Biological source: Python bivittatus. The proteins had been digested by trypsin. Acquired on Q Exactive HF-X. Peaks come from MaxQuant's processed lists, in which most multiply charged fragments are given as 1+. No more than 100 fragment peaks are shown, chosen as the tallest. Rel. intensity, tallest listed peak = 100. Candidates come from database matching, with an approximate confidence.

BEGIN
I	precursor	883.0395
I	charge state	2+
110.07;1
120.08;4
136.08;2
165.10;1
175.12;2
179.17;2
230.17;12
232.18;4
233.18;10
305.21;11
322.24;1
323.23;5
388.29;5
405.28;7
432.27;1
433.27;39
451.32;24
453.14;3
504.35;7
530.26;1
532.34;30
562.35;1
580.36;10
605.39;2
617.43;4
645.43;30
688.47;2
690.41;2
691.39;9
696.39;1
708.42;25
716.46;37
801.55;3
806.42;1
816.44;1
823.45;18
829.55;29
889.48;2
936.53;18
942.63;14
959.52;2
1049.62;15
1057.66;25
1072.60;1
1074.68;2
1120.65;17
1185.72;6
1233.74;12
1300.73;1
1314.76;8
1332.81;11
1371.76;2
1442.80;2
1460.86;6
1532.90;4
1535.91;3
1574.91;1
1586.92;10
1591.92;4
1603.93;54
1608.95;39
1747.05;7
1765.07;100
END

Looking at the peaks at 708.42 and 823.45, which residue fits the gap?
Observed difference: 115.03. Matching residue: aspartate (D). Residue mass: 115.03.

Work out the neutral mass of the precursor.
That works out to 1764.064 Da: (m/z − 1.00728) × 2.

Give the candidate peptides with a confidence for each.
[TMTpro]-QVLALLDQEK[TMTpro] (99%)

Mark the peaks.
305.21: tag ion | 405.28: a1 | 433.27: b1 | 451.32: y1 | 504.35: a2 | 532.34: b2 | 562.35: y2-H2O | 580.36: y2 | 617.43: a3 | 645.43: b3 | 688.47: a4 | 690.41: y3-H2O | 691.39: y3-NH3 | 708.42: y3 | 716.46: b4 | 801.55: a5 | 806.42: y4-NH3 | 823.45: y4 | 829.55: b5 | 936.53: y5 | 942.63: b6 | 1049.62: y6 | 1057.66: b7 | 1120.65: y7 | 1185.72: b8 | 1233.74: y8 | 1314.76: b9 | 1332.81: y9 | 1765.07: parent